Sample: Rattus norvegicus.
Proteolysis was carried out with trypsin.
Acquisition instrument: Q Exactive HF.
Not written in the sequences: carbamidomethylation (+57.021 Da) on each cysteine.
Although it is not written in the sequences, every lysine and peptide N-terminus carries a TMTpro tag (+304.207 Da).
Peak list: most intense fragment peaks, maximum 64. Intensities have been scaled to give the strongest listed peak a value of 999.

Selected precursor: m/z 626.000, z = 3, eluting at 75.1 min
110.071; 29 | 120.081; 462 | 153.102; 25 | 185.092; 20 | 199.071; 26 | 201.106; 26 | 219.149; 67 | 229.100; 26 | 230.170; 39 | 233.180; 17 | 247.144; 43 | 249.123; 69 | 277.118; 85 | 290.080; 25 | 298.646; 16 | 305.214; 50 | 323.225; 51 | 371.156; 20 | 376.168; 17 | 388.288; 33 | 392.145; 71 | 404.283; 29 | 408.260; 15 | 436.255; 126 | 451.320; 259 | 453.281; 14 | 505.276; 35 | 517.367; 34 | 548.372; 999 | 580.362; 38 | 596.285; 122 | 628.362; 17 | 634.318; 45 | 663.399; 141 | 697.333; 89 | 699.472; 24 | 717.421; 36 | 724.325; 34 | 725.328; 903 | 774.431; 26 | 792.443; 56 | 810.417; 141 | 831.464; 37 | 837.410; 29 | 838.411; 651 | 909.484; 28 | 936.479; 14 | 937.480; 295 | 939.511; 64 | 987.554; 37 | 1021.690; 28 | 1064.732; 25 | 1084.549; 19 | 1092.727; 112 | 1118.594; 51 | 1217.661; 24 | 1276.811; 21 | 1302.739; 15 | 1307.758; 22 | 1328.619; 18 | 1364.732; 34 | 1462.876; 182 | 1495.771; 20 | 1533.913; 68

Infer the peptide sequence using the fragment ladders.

The precursor sits at m/z 626.000 with charge 3+, so the neutral mass is 1874.978 Da.

y ladder, starting at 19.018 for water plus a proton, read from the C-terminus:
y1 451.320: +432.302 = K(+304.21)
y2 548.372: +97.052 = P
y3 663.399: +115.027 = D
y4 792.443: +129.044 = E
y5 939.511: +147.068 = F
Subtracting the last y ion from MH+: 936.47 = an open gap

Beginning at a proton (1.007), read the b ions from the N-terminus:
b1 436.255: +435.248 = M with the terminal +304.21
b2 596.285: +160.030 = C(+57.02)
b3 725.328: +129.043 = E
b4 838.411: +113.083 = L/I
b5 937.480: +99.069 = V
b6 1084.549: +147.069 = F
b8 1328.619: +244.070 = a gap that fits D + E, or M(+15.99) + P (order open)
From the last b ion up to MH+ less water: 529.36 = a gap that fits K(+304.21) + P (order open)

Sequence matched: MCEIVFEDPK (theoretical mass 1874.977 Da). These steps cannot tell L from I.

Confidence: 99%
Ion assignments: {"548.372": "y2", "725.328": "b3", "838.411": "b4", "120.081": "imm. F", "937.480": "b5", "451.320": "y1", "663.399": "y3", "810.417": "a4", "436.255": "b1", "596.285": "b2", "697.333": "a3", "277.118": "int. FE", "392.145": "int. FED", "249.123": "int. FE-CO", "219.149": "int. VF-CO", "939.511": "y5", "792.443": "y4", "305.214": "tag ion", "247.144": "int. VF", "909.484": "a5", "774.431": "y4-H2O", "290.080": "int. CE", "1084.549": "b6", "1328.619": "b8", "408.260": "a1"}